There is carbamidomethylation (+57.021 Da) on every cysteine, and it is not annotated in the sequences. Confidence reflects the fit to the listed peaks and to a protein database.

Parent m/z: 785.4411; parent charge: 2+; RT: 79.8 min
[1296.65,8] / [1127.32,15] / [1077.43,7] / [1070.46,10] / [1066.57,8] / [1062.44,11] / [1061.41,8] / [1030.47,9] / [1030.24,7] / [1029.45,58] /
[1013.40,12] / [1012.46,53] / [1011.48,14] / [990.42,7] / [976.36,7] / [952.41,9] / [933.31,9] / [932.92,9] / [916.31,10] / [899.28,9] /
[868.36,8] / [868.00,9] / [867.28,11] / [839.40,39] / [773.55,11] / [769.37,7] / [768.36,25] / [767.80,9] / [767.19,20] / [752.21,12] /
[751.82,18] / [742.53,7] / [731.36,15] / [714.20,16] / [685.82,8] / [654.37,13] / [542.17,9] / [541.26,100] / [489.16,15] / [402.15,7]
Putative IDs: {"FINENIANIPGIVR": "high, 99%"}
Modifications: none | Formula: C71H116N20O20 | Precursor mass error: +0.1 ppm | Matched intensity: 63% | Cleavages seen: 7 of 13 | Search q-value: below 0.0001 | Measured neutral mass: 1568.868 Da
Peak identities:
[1296.65,8] b12+ / [1127.32,15] unknown / [1077.43,7] unknown / [1070.46,10] unknown / [1066.57,8] y10+ / [1062.44,11] unknown / [1061.41,8] unknown / [1030.47,9] unknown / [1030.24,7] unknown / [1029.45,58] b9+ /
[1013.40,12] b9-NH3+ isotope / [1012.46,53] b9-NH3+ / [1011.48,14] b9-H2O+ / [990.42,7] unknown / [976.36,7] unknown / [952.41,9] y9+ / [933.31,9] unknown / [932.92,9] unknown / [916.31,10] b8+ / [899.28,9] b8-NH3+ /
[868.36,8] unknown / [868.00,9] unknown / [867.28,11] unknown / [839.40,39] y8+ / [773.55,11] unknown / [769.37,7] y7+ isotope / [768.36,25] y7+ / [767.80,9] unknown / [767.19,20] unknown / [752.21,12] unknown /
[751.82,18] unknown / [742.53,7] unknown / [731.36,15] b6+ / [714.20,16] b6-NH3+ / [685.82,8] unknown / [654.37,13] y6+ / [542.17,9] y5+ isotope / [541.26,100] y5+ / [489.16,15] unknown / [402.15,7] unknown

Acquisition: Taxon: Rhizobium cf. leguminosarum. The sample: material: whole cell lysate; treatment: sulfoquinovose. The protease used was trypsin. Instrument: LTQ Orbitrap Elite; fragmentation: CID. The fragment scans are low resolution (about ±0.5 m/z).